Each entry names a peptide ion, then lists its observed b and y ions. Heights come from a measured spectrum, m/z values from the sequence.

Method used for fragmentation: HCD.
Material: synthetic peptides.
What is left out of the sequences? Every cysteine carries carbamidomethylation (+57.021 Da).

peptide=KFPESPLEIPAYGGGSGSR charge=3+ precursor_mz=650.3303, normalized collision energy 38
(175.119,10) "y1", (262.151,1) "y2", (276.171,4) "b2", (319.172,3) "y3", (343.679,3) "b6 2+", (370.670,2) "y8 2+",
(406.204,3) "y4", (454.715,15) "y10 2+", (463.226,7) "y5", (464.742,2) "b8 2+", (502.266,3) "b4", (520.247,21) "y6",
(577.269,80) "y7", (589.298,12) "b5", (686.351,2) "b6", (740.332,74) "y8", (799.435,13) "b7", (811.369,47) "y9",
(908.422,100) "y10", (928.477,33) "b8", (1021.506,3) "y11", (1041.562,13) "b9", (1150.549,1) "y12", (1209.651,3) "b11"

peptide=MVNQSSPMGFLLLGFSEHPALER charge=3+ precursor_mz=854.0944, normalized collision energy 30
(175.119,21) "y1", (231.116,30) "b2", (304.162,5) "y2", (345.159,20) "b3", (361.701,3) "y6 2+", (417.246,4) "y3",
(469.738,4) "y8 2+", (473.218,14) "b4", (560.250,5) "b5", (571.783,17) "y10 2+", (585.336,65) "y5", (628.325,15) "y11 2+",
(684.867,9) "y12 2+", (722.394,30) "y6", (741.409,10) "y13 2+", (843.454,13) "y15 2+", (851.437,14) "y7", (908.974,10) "y16 2+",
(938.469,32) "y8", (957.501,70) "y17 2+", (1001.017,40) "y18 2+", (1044.533,27) "y19 2+", (1085.537,25) "y9", (1108.562,4) "y20 2+",
(1142.559,100) "y10", (1165.583,5) "y21 2+", (1255.643,50) "y11", (1368.727,30) "y12", (1481.811,15) "y13", (1685.901,4) "y15"

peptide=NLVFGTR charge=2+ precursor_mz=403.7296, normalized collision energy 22
(175.119,1) "y1", (228.134,36) "b2", (290.166,2) "y5 2+", (327.203,23) "b3", (333.188,12) "y3", (346.708,1) "y6 2+",
(480.257,78) "y4", (579.325,100) "y5", (692.409,2) "y6"

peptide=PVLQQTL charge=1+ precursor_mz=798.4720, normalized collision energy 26
(132.102,2) "y1", (197.128,24) "b2", (233.150,8) "y2", (310.213,31) "b3", (361.208,25) "y3", (438.271,93) "b4",
(489.267,29) "y4", (566.330,100) "b5", (602.351,29) "y5", (667.377,67) "b6", (701.419,2) "y6"

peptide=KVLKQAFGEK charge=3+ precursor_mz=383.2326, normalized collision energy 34
(147.113,100) "y1", (228.171,8) "b2", (235.178,8) "b4 2+", (276.155,15) "y2", (333.177,92) "y3", (341.255,23) "b3",
(404.222,23) "y7 2+", (460.764,19) "y8 2+", (469.350,4) "b4", (480.245,77) "y4", (510.298,8) "y9 2+", (551.282,81) "y5",
(679.341,54) "y6", (807.436,50) "y7", (920.520,8) "y8"